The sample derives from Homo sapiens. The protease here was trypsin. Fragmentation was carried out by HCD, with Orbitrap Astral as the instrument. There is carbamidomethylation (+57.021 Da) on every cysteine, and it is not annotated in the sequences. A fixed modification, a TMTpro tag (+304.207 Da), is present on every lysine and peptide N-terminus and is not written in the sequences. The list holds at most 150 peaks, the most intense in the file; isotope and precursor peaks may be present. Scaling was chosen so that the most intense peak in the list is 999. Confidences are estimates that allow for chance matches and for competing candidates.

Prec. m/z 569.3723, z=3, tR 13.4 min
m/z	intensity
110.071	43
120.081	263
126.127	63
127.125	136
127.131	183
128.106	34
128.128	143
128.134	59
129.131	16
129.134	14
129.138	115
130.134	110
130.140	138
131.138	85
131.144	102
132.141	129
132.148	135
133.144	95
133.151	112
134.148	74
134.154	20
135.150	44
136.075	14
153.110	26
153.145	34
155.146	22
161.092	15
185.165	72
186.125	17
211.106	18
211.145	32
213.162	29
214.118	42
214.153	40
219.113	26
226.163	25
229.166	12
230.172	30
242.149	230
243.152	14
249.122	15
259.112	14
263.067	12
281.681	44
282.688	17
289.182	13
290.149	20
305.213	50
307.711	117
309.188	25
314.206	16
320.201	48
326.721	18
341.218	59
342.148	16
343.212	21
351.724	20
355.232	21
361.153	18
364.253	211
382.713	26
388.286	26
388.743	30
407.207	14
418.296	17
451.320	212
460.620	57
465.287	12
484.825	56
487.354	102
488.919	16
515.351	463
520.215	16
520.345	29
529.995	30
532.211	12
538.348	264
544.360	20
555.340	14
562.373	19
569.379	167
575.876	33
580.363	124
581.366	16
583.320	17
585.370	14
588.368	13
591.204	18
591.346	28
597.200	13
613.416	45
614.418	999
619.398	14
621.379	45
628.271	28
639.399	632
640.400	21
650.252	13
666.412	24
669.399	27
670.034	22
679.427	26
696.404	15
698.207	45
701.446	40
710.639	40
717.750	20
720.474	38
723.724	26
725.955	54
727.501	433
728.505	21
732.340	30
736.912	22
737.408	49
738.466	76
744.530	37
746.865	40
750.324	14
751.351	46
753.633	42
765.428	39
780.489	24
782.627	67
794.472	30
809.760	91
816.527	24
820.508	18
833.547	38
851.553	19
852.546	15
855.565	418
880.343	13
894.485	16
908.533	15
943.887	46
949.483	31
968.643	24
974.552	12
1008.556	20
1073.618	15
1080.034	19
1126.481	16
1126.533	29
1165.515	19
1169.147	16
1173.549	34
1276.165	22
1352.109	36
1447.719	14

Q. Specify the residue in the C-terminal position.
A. K = lysine.

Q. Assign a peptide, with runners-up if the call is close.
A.
#1 PLVLQLVTSK (near certain)

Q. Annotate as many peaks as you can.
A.
tag reporter: 126.127
tag reporter: 127.125
tag reporter: 127.131
tag reporter: 128.128
tag reporter: 128.134
tag reporter: 129.131
tag reporter: 129.134
tag reporter: 129.138
tag reporter: 130.134
tag reporter: 130.140
tag reporter: 131.138
tag reporter: 131.144
tag reporter: 132.141
tag reporter: 132.148
tag reporter: 133.144
tag reporter: 133.151
tag reporter: 134.148
tag reporter: 134.154
tag reporter: 135.150
internal LQ-CO: 214.153
y1^2: 226.163
internal LQ: 242.149
internal LQ+i: 243.152
tag ion: 305.213
internal LVT: 314.206
y3^2: 320.201
internal VLQ: 341.218
internal LQL: 355.232
y1: 451.320
a2: 487.354
b2: 515.351
y2-H2O: 520.345
y2: 538.348
b3: 614.418
y3: 639.399
y3+i: 640.400
b4: 727.501
b4+i: 728.505
y4: 738.466
y5-H2O: 833.547
y5: 851.553
b5: 855.565
b6: 968.643

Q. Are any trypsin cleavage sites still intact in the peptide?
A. Count: 0.